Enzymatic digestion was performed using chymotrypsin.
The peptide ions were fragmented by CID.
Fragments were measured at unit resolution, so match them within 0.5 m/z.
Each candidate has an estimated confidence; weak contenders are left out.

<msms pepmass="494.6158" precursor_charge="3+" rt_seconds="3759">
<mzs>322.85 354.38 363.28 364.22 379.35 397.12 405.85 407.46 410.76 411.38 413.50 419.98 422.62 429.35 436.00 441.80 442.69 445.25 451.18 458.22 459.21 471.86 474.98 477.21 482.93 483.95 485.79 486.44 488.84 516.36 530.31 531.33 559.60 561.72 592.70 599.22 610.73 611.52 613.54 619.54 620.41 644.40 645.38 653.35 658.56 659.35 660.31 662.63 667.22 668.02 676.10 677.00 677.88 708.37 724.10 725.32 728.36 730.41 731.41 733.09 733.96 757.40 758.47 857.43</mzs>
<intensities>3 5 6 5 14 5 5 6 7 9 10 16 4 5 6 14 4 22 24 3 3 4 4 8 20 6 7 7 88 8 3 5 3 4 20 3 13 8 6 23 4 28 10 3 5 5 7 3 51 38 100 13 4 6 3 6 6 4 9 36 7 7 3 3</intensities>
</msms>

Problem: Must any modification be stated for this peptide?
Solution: No modifications to list.

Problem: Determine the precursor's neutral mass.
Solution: That works out to 1480.826 Da: (m/z − 1.00728) × 3.

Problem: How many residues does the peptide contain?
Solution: It contains 12 residues.

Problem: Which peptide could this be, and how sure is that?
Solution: {"QKLPEEIQRDIL": "99%"}

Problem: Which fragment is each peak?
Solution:
y4 516.36
y5 644.40
y6 757.40
y6²⁺ 379.35
b6 725.32
b7²⁺ 419.98
b10²⁺ 619.54
b10³⁺ 413.50
b11²⁺ 676.10
b11³⁺ 451.18
precursor-H2O³⁺ 488.84
y5 iso1 645.38
y6 iso1 758.47

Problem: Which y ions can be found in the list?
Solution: y4, y5 and y6.

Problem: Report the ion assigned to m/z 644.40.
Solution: m/z 644.40 = y5; the last 5 residues (QRDIL), charge 1+.

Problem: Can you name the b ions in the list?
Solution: b6, b7, b10 and b11.

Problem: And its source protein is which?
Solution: Mannosyl-oligosaccharide 1,2-alpha-mannosidase IA (MAN1A1, P33908), residues 140 to 151.